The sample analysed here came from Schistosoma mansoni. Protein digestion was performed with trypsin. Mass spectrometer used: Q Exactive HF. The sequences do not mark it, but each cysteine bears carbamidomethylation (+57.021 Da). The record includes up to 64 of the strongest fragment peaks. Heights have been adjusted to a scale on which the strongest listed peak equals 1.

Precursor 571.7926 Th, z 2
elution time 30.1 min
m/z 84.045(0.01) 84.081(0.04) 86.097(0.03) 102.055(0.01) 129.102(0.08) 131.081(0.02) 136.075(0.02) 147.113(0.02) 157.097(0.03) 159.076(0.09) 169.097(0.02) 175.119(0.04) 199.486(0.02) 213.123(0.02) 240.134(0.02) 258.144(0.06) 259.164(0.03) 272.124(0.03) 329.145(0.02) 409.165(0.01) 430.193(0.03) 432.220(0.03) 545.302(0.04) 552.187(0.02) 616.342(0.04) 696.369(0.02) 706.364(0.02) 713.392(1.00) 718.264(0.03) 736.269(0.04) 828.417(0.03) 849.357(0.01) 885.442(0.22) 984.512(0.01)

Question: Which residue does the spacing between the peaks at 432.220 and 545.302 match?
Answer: Gap 113.082: leucine or isoleucine (L/I), residue mass 113.084.

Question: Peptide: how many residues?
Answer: Length: 11 residues.

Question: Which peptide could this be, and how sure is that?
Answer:
* TGVGDPAIQER - 99%

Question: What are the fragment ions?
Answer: 84.045: E-H2O immonium, 86.097: L/I immonium, 102.055: E immonium, 129.102: internal GV-CO, 131.081: a2, 157.097: internal GV, 159.076: b2, 169.097: internal PA, 175.119: y1, 240.134: b3-H2O, 258.144: b3, 272.124: internal VGD, 329.145: internal GVGD, 430.193: b5, 432.220: y3, 545.302: y4, 616.342: y5, 696.369: y6-NH3, 713.392: y6, 828.417: y7, 885.442: y8, 984.512: y9

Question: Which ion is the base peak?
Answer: m/z 713.392 is due to y6, that is, the last 6 residues (PAIQER), charge 1+.

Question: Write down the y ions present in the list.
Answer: y1, y3, y4, y5, y6, y7, y8 and y9.

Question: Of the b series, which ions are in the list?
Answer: b2, b3 and b5.

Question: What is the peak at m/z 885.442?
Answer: m/z 885.442 corresponds to y8, i.e. the last 8 residues (GDPAIQER), charge 1+.